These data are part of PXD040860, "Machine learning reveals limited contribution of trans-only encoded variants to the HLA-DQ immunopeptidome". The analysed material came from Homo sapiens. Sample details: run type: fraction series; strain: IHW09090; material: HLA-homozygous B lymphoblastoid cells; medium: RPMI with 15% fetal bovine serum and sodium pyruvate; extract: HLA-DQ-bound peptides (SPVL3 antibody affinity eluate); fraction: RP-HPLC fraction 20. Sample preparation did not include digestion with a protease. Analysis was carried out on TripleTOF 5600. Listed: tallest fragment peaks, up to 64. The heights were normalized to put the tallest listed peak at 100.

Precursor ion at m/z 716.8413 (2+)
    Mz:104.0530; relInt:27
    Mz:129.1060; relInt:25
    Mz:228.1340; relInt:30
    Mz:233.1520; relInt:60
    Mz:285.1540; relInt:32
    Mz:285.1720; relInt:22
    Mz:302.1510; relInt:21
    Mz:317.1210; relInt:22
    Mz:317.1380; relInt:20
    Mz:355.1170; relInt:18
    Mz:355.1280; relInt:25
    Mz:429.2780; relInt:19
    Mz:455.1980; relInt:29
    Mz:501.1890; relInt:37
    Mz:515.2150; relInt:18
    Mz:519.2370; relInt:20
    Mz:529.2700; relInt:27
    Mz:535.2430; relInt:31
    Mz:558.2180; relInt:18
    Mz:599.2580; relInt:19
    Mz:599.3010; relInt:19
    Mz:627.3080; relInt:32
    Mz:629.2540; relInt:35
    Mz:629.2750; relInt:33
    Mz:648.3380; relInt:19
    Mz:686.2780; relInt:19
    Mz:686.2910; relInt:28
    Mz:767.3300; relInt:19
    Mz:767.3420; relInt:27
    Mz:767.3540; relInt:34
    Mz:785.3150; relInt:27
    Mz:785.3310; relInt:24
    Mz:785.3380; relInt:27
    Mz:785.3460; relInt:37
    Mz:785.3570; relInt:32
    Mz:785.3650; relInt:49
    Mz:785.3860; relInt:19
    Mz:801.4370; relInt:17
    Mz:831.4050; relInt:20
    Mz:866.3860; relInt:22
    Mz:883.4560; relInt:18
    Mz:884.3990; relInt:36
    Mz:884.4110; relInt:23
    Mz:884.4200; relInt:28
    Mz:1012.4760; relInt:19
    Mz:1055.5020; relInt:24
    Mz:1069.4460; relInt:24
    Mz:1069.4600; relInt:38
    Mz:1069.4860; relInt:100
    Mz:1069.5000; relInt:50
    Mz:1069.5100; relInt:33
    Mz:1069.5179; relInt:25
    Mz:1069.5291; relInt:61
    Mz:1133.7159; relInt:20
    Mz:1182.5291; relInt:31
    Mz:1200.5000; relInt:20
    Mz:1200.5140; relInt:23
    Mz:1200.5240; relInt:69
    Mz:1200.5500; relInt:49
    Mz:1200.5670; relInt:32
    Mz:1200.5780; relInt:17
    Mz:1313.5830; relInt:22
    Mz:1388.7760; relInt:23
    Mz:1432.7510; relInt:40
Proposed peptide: ADADQQGVVQGMIT (confidence 0.99)
Modifications: none | Theoretical neutral mass: 1431.6664 Da | Precursor error: +1.2 ppm | Cleavages seen: 8 of 13 | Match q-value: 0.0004 | Source protein: Hippocampus abundant transcript 1 protein (MFSD14A, Q96MC6) | Protein positions: 362-375 | Observed mass: 1431.668 Da | Residues the ladder does not order: A1-Q5, I13-T14
Annotation: b11 1069.4860 | b12 1200.5240 | y2 233.1520 | b5 501.1890 | b8 785.3460 | b6 629.2540 | int QGV 285.1540 | b12-18 1182.5291 | imm M 104.0530 | b4-18 355.1280 | b9 884.4110 | b9-18 866.3860 | int GMI 302.1510 | b10 1012.4760 | b8-18 767.3300 | b7 686.2780 | y6 648.3380